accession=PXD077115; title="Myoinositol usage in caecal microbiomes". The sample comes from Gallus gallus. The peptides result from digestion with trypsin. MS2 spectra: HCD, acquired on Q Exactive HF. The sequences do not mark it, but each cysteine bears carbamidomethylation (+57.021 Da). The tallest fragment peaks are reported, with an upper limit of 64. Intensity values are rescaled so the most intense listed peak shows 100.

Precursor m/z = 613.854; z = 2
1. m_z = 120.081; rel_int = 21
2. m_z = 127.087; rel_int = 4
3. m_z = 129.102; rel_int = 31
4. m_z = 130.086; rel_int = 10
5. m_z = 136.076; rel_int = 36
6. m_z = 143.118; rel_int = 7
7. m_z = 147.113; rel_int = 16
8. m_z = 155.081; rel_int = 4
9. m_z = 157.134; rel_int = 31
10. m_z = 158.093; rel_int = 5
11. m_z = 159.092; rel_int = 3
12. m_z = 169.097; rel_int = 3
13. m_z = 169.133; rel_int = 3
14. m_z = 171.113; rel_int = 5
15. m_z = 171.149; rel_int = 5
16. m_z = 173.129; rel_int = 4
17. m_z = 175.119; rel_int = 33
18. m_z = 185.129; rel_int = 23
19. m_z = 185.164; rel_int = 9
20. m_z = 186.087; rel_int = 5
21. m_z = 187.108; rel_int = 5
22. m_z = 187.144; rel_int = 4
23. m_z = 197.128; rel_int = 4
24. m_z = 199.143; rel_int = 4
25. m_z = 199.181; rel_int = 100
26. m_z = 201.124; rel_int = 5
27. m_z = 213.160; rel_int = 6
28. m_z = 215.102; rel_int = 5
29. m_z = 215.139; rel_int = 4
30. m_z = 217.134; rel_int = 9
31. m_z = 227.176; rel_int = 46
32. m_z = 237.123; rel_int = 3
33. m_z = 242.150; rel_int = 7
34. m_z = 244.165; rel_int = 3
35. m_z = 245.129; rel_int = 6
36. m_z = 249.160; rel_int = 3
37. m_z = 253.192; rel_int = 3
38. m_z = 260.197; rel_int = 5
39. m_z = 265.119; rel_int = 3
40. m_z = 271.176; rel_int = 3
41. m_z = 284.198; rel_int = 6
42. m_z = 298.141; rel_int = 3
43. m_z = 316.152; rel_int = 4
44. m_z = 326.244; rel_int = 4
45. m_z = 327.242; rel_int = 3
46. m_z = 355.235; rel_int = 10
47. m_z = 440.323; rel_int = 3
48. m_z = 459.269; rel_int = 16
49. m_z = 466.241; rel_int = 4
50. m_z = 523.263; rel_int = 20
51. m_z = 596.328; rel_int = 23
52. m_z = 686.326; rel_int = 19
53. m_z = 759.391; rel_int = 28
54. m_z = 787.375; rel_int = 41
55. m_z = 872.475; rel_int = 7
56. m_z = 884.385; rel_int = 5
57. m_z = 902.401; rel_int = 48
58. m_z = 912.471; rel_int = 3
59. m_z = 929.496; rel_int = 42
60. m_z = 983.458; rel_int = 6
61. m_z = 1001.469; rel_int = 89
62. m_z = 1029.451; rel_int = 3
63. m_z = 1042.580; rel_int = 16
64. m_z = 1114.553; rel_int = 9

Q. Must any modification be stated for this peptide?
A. No.

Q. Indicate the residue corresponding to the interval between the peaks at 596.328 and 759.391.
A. Observed difference: 163.063. Matching residue: tyrosine (Y). Residue mass: 163.063.

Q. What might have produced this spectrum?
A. ALIGLYHGQVR
Estimated confidence: confident, 99%
Also possible: none close

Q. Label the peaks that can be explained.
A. 136.076 (imm Y), 157.134 (a2), 158.093 (y1-NH3), 175.119 (y1), 185.129 (b2), 284.198 (internal-LIG), 327.242 (a4), 355.235 (b4), 459.269 (y4), 596.328 (y5), 759.391 (y6), 872.475 (y7), 912.471 (y8-NH3), 929.496 (y8), 1042.580 (y9)

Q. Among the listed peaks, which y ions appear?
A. y1, y4, y5, y6, y7, y8 and y9.